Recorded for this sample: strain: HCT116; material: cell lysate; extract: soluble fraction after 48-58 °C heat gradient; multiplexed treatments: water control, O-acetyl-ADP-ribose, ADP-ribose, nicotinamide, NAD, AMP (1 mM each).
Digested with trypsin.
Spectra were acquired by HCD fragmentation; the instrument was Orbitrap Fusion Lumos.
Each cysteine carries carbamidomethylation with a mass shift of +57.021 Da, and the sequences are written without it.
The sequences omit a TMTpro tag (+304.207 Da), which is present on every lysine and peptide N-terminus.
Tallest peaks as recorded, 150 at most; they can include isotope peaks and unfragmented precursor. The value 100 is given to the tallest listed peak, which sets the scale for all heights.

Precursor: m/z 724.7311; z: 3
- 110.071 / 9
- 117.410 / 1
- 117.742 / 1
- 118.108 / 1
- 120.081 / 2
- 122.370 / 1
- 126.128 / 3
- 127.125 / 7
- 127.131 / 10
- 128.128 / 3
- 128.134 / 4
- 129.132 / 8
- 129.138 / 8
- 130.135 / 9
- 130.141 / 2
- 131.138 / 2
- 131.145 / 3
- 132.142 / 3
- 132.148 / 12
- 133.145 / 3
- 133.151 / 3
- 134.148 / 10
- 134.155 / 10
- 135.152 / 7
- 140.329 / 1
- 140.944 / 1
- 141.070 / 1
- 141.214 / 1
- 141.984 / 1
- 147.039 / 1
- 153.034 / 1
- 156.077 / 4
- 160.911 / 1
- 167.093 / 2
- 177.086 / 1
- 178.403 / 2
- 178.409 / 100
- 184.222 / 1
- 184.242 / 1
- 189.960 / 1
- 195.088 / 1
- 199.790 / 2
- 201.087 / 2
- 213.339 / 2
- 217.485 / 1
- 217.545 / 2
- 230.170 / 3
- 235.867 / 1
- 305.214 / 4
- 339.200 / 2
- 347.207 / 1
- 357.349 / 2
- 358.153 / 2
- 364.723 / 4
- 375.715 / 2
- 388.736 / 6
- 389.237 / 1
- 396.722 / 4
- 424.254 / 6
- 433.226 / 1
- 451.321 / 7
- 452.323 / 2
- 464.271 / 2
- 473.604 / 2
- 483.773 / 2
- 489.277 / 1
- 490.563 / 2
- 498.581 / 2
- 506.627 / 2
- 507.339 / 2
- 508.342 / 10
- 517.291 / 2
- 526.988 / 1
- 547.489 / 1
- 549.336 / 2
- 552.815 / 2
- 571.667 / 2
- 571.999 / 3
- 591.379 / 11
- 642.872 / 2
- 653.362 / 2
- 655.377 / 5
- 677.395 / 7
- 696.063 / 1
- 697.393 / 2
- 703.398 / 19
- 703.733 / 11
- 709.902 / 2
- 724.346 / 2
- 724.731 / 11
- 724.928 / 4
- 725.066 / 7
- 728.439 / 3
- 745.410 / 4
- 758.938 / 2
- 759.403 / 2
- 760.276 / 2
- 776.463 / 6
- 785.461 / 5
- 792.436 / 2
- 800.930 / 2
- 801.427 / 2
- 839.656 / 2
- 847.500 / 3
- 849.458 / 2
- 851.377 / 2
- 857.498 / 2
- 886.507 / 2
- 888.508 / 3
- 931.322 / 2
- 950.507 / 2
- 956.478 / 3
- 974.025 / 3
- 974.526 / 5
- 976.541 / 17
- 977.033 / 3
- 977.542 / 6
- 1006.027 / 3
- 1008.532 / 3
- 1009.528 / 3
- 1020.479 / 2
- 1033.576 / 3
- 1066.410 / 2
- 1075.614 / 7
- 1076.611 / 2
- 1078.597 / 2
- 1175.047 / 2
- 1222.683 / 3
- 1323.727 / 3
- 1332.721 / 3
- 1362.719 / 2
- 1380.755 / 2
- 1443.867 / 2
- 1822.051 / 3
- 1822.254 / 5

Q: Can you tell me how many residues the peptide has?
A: The peptide is 14 residues long.

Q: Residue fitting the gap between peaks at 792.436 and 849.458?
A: Subtraction gives 57.022, which matches the residue mass of glycine (G) (57.021).

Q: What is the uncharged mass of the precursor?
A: 2171.171 Da, which is the difference m/z − 1.00728 multiplied by 3.

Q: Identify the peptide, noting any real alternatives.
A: PFQVAEVFTGHM(ox)GK (99%)

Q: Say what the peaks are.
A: 110.071 [immonium H], 120.081 [immonium F], 126.128 [reporter], 127.125 [reporter], 127.131 [reporter], 128.128 [reporter], 128.134 [reporter], 129.132 [reporter], 129.138 [reporter], 130.135 [reporter], 130.141 [reporter], 131.138 [reporter], 131.145 [reporter], 132.142 [reporter], 132.148 [reporter], 133.145 [reporter], 133.151 [reporter], 134.148 [reporter], 134.155 [reporter], 135.152 [reporter], 305.214 [intact tag], 364.723 [y4-64^2], 396.722 [y4^2], 451.321 [y1], 452.323 [y1 isotope], 508.342 [y2], 549.336 [b2], 591.379 [y3-64], 655.377 [y3], 677.395 [b3], 703.398 [prec-64^3], 703.733 [prec-64^3 isotope], 724.731 [prec^3], 725.066 [prec^3 isotope], 728.439 [y4-64], 759.403 [b11^2], 776.463 [b4], 785.461 [y5-64], 792.436 [y4], 847.500 [b5], 849.458 [y5], 886.507 [y6-64], 950.507 [y6], 976.541 [b6], 977.542 [b6 isotope], 1033.576 [y7-64], 1075.614 [b7], 1076.611 [b7 isotope], 1222.683 [b8], 1323.727 [b9], 1332.721 [y10-64], 1380.755 [b10]